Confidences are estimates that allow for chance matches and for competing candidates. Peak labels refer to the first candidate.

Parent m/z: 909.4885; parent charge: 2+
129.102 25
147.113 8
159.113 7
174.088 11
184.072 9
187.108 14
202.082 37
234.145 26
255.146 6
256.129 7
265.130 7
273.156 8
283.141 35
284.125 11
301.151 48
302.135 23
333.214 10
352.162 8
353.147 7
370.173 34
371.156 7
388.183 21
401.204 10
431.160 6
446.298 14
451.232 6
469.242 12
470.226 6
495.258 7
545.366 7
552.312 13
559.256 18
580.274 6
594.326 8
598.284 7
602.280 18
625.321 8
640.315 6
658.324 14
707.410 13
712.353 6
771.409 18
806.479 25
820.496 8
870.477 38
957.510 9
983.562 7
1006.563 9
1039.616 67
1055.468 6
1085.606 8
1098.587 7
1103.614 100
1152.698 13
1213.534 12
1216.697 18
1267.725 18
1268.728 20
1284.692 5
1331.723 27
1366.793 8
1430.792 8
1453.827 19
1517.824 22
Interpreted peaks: 147.113 is y1; 234.145 is y2; 333.214 is y3; 446.298 is y4; 545.366 is y5; 820.496 is y7; 1006.563 is y9; 1103.614 is y10; 552.312 is y10++; 1216.697 is y11; 1331.723 is y12; 1430.792 is y13; 1517.824 is y14; 202.082 is b2; 301.151 is b3; 388.183 is b4; 602.280 is b6; 129.102 is y1-H2O; 1039.616 is y10-CH4SO; 1085.606 is y10-H2O; 1152.698 is y11-CH4SO; 1267.725 is y12-CH4SO; 1366.793 is y13-CH4SO; 1453.827 is y14-CH4SO; 184.072 is b2-H2O; 283.141 is b3-H2O; 284.125 is b3-NH3; 370.173 is b4-H2O; 371.156 is b4-NH3; 469.242 is b5-H2O; 470.226 is b5-NH3; 174.088 is a2; 273.156 is a3; 159.113 is internal SV-CO; 187.108 is internal SV; 302.135 is internal SVD; 401.204 is internal VSVD; 431.160 is internal PGEM(ox); 559.256 is internal PGEM(ox)K; 658.324 is internal PGEM(ox)KV; 1268.728 is y12-CH4SO isotope
Plausible peptides:
1) NSVSVDLPGEM(ox)KVLVSK (near certain)
Formula: C78H136N20O27S
Calculated mass: 1816.9605 Da
Mass error: +1.1 ppm
Share of listed intensity explained: 78%
Cleavages seen: 13 of 16
Source protein: Outer surface protein A (ospA, Q09089)
Observed mass: 1816.962 Da
Residues the ladder does not order: N1-S2, G9-E10, M11-K12

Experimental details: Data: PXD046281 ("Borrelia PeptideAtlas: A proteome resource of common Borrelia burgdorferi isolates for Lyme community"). Source species: Borreliella burgdorferi.